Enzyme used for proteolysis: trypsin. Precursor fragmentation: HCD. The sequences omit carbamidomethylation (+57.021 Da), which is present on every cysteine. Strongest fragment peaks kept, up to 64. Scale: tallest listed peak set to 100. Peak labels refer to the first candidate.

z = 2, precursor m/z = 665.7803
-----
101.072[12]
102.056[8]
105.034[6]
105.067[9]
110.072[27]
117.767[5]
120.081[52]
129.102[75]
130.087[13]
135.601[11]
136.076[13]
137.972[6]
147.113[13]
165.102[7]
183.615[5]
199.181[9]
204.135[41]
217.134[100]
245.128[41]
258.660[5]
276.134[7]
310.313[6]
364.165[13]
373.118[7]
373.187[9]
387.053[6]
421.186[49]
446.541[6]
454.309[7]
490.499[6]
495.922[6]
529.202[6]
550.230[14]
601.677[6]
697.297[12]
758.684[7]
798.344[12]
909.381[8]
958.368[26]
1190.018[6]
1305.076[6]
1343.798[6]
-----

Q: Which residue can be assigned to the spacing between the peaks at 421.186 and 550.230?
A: Here the gap is 129.044, a match for glutamate (E) with its residue mass of 129.043.

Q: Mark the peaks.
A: 147.113 y1, 204.135 y2, 364.165 y3, 421.186 y4, 550.230 y5, 697.297 y6, 798.344 y7, 958.368 y8, 245.128 b2, 373.187 b3, 129.102 y1-H2O, 130.087 y1-NH3, 217.134 a2, 276.134 FQ internal, 101.072 Q immonium, 102.056 E immonium, 120.081 F immonium

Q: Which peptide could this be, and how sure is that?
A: PFQCTFEGCGK, probability 99%

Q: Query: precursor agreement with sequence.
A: Taking 665.7814 as the calculated m/z, the error equals -1.6 ppm.

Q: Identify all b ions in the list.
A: b2 and b3.

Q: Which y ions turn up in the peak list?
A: y1, y2, y3, y4, y5, y6, y7 and y8.

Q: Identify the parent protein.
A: Transcriptional repressor protein YY1 (Yy1, Q00899), residues 352 to 362.